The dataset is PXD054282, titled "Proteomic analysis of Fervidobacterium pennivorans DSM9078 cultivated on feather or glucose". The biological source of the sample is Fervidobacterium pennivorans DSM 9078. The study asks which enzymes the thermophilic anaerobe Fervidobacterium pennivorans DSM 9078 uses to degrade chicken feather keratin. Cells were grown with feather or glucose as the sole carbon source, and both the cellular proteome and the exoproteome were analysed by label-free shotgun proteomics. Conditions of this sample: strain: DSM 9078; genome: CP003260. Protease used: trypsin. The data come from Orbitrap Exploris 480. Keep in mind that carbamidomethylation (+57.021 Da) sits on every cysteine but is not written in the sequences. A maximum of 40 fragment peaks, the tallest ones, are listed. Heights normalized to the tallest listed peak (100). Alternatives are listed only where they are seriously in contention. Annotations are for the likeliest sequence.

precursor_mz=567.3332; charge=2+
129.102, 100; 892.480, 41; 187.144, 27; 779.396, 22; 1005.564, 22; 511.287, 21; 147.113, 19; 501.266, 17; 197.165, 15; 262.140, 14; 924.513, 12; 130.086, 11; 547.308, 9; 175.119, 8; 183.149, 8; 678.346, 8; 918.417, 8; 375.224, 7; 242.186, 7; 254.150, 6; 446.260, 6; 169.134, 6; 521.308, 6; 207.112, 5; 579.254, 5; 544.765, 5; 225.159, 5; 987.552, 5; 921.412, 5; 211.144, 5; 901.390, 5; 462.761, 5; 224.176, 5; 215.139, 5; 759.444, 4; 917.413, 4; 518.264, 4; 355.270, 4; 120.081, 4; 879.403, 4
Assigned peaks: [(147.113, "y1"), (262.140, "y2"), (375.224, "y3"), (446.260, "y4"), (547.308, "y5"), (678.346, "y6"), (779.396, "y7"), (892.480, "y8"), (1005.564, "y9"), (242.186, "b2"), (355.270, "b3"), (759.444, "b7"), (987.552, "b9"), (129.102, "y1-H2O"), (130.086, "y1-NH3"), (224.176, "b2-H2O"), (225.159, "b2-NH3")]
Candidate: KLLTMTALDK, probability 0.99
Molecular formula: C50H92N12O15S
Calculated monoisotopic mass: 1132.6526 Da
Error: -0.6 ppm
Cleavages seen: 9 of 9
Protein: Anti-sigma factor antagonist (Ferpe_0995, H9UC61)
Location: 86-95